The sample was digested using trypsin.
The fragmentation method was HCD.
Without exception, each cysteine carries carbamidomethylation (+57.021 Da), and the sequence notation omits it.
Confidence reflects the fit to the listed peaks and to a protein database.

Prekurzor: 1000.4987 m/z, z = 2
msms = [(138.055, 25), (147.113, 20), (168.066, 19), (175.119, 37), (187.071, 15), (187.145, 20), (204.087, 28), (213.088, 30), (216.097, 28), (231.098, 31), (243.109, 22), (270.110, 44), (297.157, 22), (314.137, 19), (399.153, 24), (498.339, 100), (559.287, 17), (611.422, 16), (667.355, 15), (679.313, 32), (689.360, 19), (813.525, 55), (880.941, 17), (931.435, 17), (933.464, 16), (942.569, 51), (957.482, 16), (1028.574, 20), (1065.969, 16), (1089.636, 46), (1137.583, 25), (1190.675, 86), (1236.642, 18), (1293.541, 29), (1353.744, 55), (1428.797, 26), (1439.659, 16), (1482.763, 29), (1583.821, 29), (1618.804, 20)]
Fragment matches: 175.119 [y1 +R], 498.339 [y4 +PLL], 611.422 [y5 +L], 813.525 [y7 +TT], 942.569 [y8 +E], 1089.636 [y9 +F], 1190.675 [y10 +T], 1353.744 [y11 +Y], 1482.763 [y12 +E], 1583.821 [y13 +T], 187.071 [b2 +GE], 270.110 [b3-H2O], 399.153 [b4-H2O], 213.088 [ET-H2O internal], 231.098 [ET internal]
Call: GETETEYTFETTLPLLR (99%)
Chemical formula: C89H138N20O32; Mass error: +2.1 ppm; Intensity explained: 55%; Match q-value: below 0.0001; Order not fixed by the main ion series: G1-E2, T3-E4, P14-L16